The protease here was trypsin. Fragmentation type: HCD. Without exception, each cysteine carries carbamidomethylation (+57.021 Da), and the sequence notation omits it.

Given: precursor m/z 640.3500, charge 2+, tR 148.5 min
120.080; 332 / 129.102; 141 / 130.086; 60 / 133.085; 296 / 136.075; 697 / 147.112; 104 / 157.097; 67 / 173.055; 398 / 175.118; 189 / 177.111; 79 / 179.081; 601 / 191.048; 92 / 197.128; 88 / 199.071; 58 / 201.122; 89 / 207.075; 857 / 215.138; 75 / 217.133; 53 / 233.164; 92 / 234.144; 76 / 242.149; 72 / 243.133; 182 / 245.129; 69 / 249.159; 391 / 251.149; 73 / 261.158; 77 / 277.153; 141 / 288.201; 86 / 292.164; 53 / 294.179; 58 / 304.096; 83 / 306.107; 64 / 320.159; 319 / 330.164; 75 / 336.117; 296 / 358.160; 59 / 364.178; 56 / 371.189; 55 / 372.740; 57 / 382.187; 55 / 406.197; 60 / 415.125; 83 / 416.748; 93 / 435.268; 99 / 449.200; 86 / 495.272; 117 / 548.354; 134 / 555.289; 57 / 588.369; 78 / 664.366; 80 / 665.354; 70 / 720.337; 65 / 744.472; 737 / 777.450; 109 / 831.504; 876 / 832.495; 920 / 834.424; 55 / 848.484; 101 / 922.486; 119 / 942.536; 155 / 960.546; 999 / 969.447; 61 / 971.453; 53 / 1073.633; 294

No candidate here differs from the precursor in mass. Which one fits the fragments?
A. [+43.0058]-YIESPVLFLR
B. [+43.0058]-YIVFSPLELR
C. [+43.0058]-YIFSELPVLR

Final answer: A, [+43.0058]-YIESPVLFLR.

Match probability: 99%
Fragment matches:
  175.118 y1
  288.201 y2
  435.268 y3
  548.354 y4
  744.472 y6
  372.740 y6++
  831.504 y7
  960.546 y8
  1073.633 y9
  207.075 b1
  320.159 b2
  449.200 b3
  942.536 y8-H2O
  179.081 a1
  292.164 a2
  197.128 int. PV
  215.138 int. IE-CO
  233.164 int. LF-CO
  243.133 int. IE
  261.158 int. LF
  330.164 int. IES
  120.080 Imm-F
  136.075 Imm-Y